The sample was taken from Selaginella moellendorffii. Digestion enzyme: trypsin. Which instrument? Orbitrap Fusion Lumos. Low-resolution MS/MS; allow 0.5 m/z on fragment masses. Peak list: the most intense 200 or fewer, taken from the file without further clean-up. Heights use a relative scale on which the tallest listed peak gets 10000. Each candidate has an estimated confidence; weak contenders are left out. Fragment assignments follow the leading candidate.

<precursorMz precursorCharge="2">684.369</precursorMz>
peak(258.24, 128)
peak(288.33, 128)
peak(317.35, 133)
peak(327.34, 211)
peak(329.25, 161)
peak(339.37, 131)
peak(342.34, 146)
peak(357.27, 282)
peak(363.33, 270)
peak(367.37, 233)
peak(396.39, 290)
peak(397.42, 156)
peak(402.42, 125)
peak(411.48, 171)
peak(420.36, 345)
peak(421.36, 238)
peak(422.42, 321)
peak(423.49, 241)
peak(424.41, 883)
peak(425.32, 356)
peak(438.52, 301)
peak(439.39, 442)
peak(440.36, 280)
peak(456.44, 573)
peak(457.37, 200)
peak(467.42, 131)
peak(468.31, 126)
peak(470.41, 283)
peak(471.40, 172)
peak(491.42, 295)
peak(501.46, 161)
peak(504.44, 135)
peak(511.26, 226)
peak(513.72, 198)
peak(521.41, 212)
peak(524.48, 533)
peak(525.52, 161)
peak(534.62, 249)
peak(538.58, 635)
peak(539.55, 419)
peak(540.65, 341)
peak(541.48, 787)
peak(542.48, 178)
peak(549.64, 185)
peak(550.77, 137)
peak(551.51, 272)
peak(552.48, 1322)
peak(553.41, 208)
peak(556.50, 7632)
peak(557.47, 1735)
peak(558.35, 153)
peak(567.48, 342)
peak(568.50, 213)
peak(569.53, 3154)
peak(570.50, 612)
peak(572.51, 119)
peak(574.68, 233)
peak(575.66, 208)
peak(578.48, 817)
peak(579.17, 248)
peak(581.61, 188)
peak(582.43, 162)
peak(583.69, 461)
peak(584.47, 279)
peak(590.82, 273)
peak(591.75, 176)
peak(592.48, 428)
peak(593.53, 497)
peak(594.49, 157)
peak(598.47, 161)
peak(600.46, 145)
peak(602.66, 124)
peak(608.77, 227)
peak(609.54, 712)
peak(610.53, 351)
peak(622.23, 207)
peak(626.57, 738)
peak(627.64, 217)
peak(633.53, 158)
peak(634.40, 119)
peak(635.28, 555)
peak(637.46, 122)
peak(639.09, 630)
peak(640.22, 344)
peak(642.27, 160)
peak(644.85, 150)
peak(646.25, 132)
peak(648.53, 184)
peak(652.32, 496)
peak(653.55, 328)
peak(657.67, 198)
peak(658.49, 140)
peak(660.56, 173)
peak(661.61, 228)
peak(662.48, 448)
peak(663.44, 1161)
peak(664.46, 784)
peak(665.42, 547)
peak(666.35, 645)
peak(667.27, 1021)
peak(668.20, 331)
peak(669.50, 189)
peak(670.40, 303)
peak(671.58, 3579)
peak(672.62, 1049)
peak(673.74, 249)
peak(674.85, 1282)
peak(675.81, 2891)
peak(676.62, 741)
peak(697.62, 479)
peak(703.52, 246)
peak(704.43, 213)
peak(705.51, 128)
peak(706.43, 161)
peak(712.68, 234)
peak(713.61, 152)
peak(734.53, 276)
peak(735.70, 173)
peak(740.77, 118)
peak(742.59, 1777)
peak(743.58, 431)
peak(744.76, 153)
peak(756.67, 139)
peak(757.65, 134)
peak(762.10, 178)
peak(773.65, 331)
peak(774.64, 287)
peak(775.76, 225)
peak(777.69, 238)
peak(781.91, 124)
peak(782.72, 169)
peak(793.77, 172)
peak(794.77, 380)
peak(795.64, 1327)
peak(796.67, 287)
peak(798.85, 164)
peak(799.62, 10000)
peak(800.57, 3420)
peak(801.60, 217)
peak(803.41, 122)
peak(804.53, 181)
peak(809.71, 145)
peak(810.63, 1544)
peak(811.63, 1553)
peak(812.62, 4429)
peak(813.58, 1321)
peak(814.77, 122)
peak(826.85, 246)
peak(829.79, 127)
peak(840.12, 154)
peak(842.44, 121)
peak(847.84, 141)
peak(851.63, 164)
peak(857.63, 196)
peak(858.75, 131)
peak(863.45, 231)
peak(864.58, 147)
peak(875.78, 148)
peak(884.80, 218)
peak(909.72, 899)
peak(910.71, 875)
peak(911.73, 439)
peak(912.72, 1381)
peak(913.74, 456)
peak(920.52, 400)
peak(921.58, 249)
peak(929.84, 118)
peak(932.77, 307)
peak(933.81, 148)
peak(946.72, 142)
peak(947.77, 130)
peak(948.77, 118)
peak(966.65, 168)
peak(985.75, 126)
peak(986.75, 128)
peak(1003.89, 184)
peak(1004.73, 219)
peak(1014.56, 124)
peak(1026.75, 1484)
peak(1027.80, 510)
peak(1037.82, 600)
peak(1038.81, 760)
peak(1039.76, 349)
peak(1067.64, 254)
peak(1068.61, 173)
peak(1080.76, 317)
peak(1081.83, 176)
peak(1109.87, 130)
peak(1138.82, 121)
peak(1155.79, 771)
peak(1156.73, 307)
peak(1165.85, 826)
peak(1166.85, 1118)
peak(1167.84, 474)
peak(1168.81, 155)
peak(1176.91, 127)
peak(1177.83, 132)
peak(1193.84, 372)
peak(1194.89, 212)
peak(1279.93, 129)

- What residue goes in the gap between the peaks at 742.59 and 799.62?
  That is a gap of 57.03, so it matches glycine (G) (residue mass 57.02).

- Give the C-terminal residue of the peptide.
  Arginine [R].

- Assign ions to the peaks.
  m/z 438.52: b4-H2O
m/z 439.39: b4-NH3
m/z 456.44: b4
m/z 457.37: b4 isotope
m/z 541.48: a5
m/z 551.51: b5-H2O
m/z 552.48: b5-NH3
m/z 553.41: b5-NH3 isotope
m/z 556.50: y5
m/z 557.47: y5 isotope
m/z 569.53: b5
m/z 570.50: b5 isotope
m/z 578.48: y11++
m/z 609.54: b6-NH3
m/z 610.53: b6-NH3 isotope
m/z 626.57: b6
m/z 627.64: b6 isotope
m/z 671.58: y6
m/z 672.62: y6 isotope
m/z 675.81: parent-H2O++
m/z 697.62: b7
m/z 742.59: y7
m/z 743.58: y7 isotope
m/z 795.64: b8-NH3
m/z 796.67: b8-NH3 isotope
m/z 799.62: y8
m/z 800.57: y8 isotope
m/z 812.62: b8
m/z 813.58: b8 isotope
m/z 909.72: b9
m/z 912.72: y9
m/z 913.74: y9 isotope
m/z 1026.75: y10
m/z 1027.80: y10 isotope
m/z 1080.76: b11
m/z 1081.83: b11 isotope
m/z 1155.79: y11
m/z 1156.73: y11 isotope
m/z 1165.85: a12
m/z 1193.84: b12
m/z 1194.89: b12 isotope

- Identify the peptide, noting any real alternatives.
    VLENLGADPGNIR | 99%